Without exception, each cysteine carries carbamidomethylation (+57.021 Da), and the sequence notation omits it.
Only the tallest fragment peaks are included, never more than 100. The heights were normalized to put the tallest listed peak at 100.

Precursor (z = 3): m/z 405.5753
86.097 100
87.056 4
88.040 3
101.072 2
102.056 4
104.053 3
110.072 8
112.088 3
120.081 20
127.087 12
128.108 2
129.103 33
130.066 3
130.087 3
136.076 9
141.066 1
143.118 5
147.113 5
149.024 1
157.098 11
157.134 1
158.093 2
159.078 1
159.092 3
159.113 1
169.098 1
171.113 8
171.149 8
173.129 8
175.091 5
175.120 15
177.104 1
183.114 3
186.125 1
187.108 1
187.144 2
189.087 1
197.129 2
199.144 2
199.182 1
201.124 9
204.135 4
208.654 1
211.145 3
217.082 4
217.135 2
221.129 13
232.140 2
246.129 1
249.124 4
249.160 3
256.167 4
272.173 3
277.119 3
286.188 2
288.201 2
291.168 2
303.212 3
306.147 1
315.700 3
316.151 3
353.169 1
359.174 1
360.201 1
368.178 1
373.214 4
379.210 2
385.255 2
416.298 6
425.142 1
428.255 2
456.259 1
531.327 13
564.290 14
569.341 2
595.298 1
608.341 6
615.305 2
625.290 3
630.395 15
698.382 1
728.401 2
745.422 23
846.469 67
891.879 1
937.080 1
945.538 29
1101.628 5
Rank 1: LGVVTDVDLKR
Confidence: about even
Other candidates: IGVVTDVDLKR (about even)
I/L variants: identical fragment masses.
Precursor neutral mass: 1213.704 Da
Identified fragments for the leading candidate: 86.097 is Imm-L/I; 846.469 is y7; 129.103 is GV-CO internal; 945.538 is y8; 745.422 is y6; 630.395 is y5; 175.120 is y1; 531.327 is y4; 157.098 is GV internal; 201.124 is VT internal; 171.149 is VV-CO internal; 171.113 is b2; 173.129 is VT-CO internal; 416.298 is y3; 1101.628 is y10; 143.118 is a2; 373.214 is y6^2; 256.167 is GVV internal; 217.082 is TD internal; 303.212 is y2; 183.114 is VT-H2O internal; 112.088 is Imm-R-NH3; 316.151 is VTD internal; 88.040 is Imm-D; 315.700 is y5^2; 158.093 is y1-NH3; 199.144 is VV internal; 728.401 is y6-NH3; 286.188 is y2-NH3; 208.654 is y3^2; 189.087 is TD-CO internal

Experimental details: The sample material stems from Enterobacter cloacae. The study tests whether the membrane-permeabilizing enhancer NV716 lets oxadiazolone (OX) and cyclipostin/cyclophostin (CyC) inhibitors act on Enterobacter cloacae. It identifies their protein targets by click-chemistry activity-based protein profiling. Cultures were treated with alkyne probes iBPyneOX or CyC32yne plus NV716, or DMSO plus NV716 as the control. Biotin-clicked proteins were enriched on streptavidin and compared by label-free quantification. The sample: strain: ATCC 23355; material: cell lysate; extract: streptavidin enrichment of click-labelled proteins. The digestion used trypsin. What were the spectra measured on? Q Exactive Plus. The peak lists were processed by MaxQuant, which moves fragments of known charge to their 1+ m/z.